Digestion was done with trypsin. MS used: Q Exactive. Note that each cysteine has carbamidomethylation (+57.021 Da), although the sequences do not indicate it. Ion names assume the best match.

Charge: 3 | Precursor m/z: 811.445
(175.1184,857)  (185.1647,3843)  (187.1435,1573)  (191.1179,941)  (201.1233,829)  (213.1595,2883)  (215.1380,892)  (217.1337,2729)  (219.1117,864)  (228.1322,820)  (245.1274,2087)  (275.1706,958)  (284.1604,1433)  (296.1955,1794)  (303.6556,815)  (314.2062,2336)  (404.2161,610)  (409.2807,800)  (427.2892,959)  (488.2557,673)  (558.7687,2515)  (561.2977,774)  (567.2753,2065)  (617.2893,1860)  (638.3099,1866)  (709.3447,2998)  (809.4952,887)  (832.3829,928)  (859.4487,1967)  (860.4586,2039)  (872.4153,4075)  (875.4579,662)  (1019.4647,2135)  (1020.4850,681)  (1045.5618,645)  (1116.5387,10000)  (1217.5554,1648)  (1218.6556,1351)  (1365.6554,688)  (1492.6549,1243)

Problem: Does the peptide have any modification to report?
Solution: No reportable modification.

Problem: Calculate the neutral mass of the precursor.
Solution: 2431.313 Da = 3 × (m/z − 1.00728).

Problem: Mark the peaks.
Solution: y(3) at 275.1706, y(4) at 404.2161, y(5) at 567.2753, y(6) at 638.3099, y(7) at 709.3447, y(8) at 872.4153, y(9) at 1019.4647, y(10) at 1116.5387, y(10)^2+ at 558.7687, b(2) at 213.1595, b(3) at 314.2062, b(4) at 427.2892, y(2)-NH3 at 201.1233, b(3)-H2O at 296.1955, b(4)-H2O at 409.2807, a(2) at 185.1647, int(TL-CO) at 187.1435, int(AF-CO) at 191.1179, int(TL) at 215.1380, int(PF-CO) at 217.1337, int(AF) at 219.1117, int(PF) at 245.1274

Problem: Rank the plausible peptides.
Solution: {"LVTLVTSLLGAFTPFYAAYEGAK": "99%"}

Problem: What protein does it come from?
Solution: Short-chain dehydrogenase (WJ96_19095, A0AAW3MRF8, Burkholderia ubonensis), residues 141 to 163 (not unique: other genes encoding it, 9).